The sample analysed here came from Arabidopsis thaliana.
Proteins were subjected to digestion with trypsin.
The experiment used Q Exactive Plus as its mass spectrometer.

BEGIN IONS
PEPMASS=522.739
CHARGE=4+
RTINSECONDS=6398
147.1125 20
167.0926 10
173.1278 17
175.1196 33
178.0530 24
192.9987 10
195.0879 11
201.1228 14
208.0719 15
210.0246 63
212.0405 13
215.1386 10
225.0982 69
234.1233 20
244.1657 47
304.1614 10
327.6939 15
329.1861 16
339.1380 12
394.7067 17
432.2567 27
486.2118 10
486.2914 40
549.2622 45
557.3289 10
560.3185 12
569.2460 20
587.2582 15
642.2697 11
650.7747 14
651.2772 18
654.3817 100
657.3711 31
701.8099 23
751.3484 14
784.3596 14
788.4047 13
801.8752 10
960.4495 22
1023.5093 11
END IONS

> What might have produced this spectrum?
SHNFTVSSMHGDMPQKER
P(correct): 99%

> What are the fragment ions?
m/z 175.1196: y1
m/z 304.1614: y2
m/z 432.2567: y3
m/z 560.3185: y4
m/z 657.3711: y5
m/z 329.1861: y5^2
m/z 788.4047: y6
m/z 394.7067: y6^2
m/z 960.4495: y8
m/z 549.2622: y9^2
m/z 701.8099: y12^2
m/z 751.3484: y13^2
m/z 801.8752: y14^2
m/z 225.0982: b2
m/z 339.1380: b3
m/z 486.2118: b4
m/z 587.2582: b5
m/z 650.7747: b12^2
m/z 569.2460: b5-H2O
m/z 642.2697: b12-NH3^2
m/z 167.0926: int. HG-CO
m/z 173.1278: int. TV-CO
m/z 195.0879: int. HG
m/z 201.1228: int. TV
m/z 651.2772: b12^2 M+1

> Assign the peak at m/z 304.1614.
m/z 304.1614 is labelled y2, which refers to the last 2 residues (ER), charge 1+.